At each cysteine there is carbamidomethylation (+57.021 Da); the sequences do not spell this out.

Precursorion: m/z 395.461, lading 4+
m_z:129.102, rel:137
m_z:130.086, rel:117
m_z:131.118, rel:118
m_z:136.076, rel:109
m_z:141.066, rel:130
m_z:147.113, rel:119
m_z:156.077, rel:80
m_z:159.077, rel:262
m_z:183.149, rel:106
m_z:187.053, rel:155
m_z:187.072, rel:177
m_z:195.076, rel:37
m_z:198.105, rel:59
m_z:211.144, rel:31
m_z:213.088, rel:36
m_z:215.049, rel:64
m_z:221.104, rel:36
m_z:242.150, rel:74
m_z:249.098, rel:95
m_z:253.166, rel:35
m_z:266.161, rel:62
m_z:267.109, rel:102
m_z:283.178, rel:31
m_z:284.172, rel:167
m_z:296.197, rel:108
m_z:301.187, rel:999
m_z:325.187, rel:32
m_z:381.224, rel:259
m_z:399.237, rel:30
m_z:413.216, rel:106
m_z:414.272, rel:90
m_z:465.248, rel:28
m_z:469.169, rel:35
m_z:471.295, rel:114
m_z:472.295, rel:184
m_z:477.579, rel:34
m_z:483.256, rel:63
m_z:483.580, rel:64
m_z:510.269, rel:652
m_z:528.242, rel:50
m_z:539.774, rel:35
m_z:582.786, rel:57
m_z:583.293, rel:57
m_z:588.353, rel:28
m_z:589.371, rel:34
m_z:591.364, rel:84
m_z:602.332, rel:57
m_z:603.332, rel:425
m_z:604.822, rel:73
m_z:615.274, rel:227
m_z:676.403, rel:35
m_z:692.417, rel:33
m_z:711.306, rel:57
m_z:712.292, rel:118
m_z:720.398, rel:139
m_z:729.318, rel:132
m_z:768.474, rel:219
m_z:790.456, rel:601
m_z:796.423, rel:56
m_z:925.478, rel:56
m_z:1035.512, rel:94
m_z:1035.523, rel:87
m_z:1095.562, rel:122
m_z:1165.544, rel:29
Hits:
1. LQELRPLNSDEHK (prob. 0.99)
PTMs: none
Formula: C67H111N21O23
Theoretical neutral mass: 1577.8162 Da
Share of listed intensity explained: 21%
Bond coverage: 9 of 12
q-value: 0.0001
Protein match: Ribosomal RNA-processing protein 7 homolog A (LOC113497865, A0A7E5VZ95)
Residues: 119-131
Taxon: Trichoplusia ni
Measured neutral mass: 1577.815 Da
Order not shown by the fragments: L1-Q2, R5-L7
Annotated peaks:
m/z 147.113: y1
m/z 284.172: y2
m/z 413.216: y3
m/z 528.242: y4
m/z 615.274: y5
m/z 729.318: y6
m/z 1095.562: y9
m/z 604.822: y10(2+)
m/z 242.150: b2
m/z 129.102: y1-H2O
m/z 130.086: y1-NH3
m/z 266.161: y2-H2O
m/z 198.105: y3-H2O(2+)
m/z 711.306: y6-H2O
m/z 712.292: y6-NH3
m/z 539.774: y9-NH3(2+)

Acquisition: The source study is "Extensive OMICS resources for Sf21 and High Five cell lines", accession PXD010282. Species in the dataset: Spodoptera frugiperda and Trichoplusia ni. Conditions of this sample: strain: High Five; material: cells; extract: tryptic peptides, high pH reversed-phase prefractionated; method: MaxQuant Andromeda peak list, HCD FTMS. Digestion enzyme: trypsin. Charge deconvolution was applied to those fragments whose charge was readable.